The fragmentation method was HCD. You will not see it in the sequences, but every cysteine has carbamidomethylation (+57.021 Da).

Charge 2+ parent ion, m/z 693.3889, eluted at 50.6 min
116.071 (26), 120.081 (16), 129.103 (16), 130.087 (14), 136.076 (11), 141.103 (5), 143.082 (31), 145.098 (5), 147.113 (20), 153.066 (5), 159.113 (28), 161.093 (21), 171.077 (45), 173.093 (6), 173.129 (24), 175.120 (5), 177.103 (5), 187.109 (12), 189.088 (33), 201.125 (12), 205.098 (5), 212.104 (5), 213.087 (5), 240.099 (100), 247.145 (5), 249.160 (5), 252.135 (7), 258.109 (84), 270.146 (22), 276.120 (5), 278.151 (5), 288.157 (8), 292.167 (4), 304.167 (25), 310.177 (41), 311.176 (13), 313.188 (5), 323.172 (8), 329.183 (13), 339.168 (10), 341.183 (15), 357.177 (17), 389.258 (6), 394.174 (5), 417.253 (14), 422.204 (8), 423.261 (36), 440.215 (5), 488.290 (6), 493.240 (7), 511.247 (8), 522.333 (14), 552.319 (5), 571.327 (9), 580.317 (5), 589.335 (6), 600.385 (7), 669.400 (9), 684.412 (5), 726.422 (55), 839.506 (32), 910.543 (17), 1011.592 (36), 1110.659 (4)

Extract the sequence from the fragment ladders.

The precursor, m/z 693.3889 with charge state 2+, has neutral mass 1384.763 Da.

The y ladder begins at 19.018 (water plus a proton) and is read from the C-terminus:
y1 147.113: +128.095 = K
y2 310.177: +163.064 = Y
y3 423.261: +113.084 = L/I
y4 522.333: +99.072 = V
y5 669.400: +147.067 = F
y6 726.422: +57.022 = G
y7 839.506: +113.084 = L/I
y8 910.543: +71.037 = A
y9 1011.592: +101.049 = T
y10 1110.659: +99.067 = V
From the last y ion up to MH+: 275.11 = tentatively F + Q, or K + M(+15.99), or M(+15.99) + Q, order unknown

The b ions, taken from the N-terminus, build up from a proton (1.007):
b2 189.088: +188.081 = tentatively G + M, or S + T, order unknown
b3 276.120: +87.032 = S

Putting the steps together: <gap 188.081>SVTALGFVLYK. This is not a full sequence. Mass does not tell L from I, so L stands for either.

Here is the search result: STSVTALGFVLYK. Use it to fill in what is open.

188.081: ST, 188.080 by calculation
Peptide mass: 1384.760 Da (calculated).

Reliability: 99%
Peak annotations: 120.081 [imm F] | 129.103 [y_1-H2O] | 130.087 [y_1-NH3] | 136.076 [imm Y] | 145.098 [int TA-CO] | 147.113 [y_1] | 159.113 [int SV-CO] | 161.093 [a_2] | 171.077 [b_2-H2O] | 173.093 [int TA] | 173.129 [int VT-CO] | 177.103 [int GF-CO] | 187.109 [int SV] | 189.088 [b_2] | 201.125 [int VT] | 205.098 [int GF] | 247.145 [int FV] | 258.109 [b_3-H2O] | 270.146 [int TSV-H2O] | 276.120 [b_3] | 288.157 [int TSV] | 292.167 [y_2-H2O] | 304.167 [int GFV] | 310.177 [y_2] | 357.177 [b_4-H2O] | 417.253 [int LGFV] | 423.261 [y_3] | 522.333 [y_4] | 669.400 [y_5] | 726.422 [y_6] | 839.506 [y_7] | 910.543 [y_8] | 1011.592 [y_9] | 1110.659 [y_10]